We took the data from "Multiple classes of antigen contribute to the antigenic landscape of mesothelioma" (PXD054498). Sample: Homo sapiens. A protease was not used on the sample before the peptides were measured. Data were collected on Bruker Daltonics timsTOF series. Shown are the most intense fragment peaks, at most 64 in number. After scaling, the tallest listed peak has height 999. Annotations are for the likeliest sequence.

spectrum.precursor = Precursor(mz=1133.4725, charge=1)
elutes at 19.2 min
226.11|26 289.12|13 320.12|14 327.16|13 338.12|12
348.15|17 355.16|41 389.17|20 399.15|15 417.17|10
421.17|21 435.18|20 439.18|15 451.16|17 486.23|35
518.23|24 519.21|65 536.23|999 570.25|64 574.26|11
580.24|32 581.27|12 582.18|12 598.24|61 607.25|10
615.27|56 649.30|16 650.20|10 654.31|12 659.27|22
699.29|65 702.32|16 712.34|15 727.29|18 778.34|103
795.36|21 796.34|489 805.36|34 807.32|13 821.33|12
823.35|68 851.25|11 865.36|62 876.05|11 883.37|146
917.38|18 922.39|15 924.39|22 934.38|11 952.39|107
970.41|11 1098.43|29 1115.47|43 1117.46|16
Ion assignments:
  439.18 y3 +QEY
  536.23 y4 +P
  699.29 y5 +Y
  796.34 y6 +P
  883.37 y7 +S
  970.41 y8 +S
  435.18 b4
  598.24 b5 +Y
  823.35 b7 +PQ
  952.39 b8 +E
  421.17 y3-H2O
  519.21 y4-NH3
  778.34 y6-H2O
  865.36 y7-H2O
  417.17 b4-H2O
  580.24 b5-H2O
  934.38 b8-H2O
  570.25 a5
  795.36 a7
  924.39 a8
  1115.47 prec-H2O
  226.11 int PQ
  348.15 int SPY
  355.16 int PQE
  389.17 int YPQ
  486.23 int PYPQ
  615.27 int PYPQE
Call: YSSPYPQEY (confident)
Modifications: none
Chemical formula: C53H68N10O18
Calculated monoisotopic mass: 1132.4713 Da
Precursor mass error: -5.4 ppm
Backbone bonds with an ion: 8 of 8
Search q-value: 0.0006
Observed mass: 1132.465 Da
Stretches of unproven order: none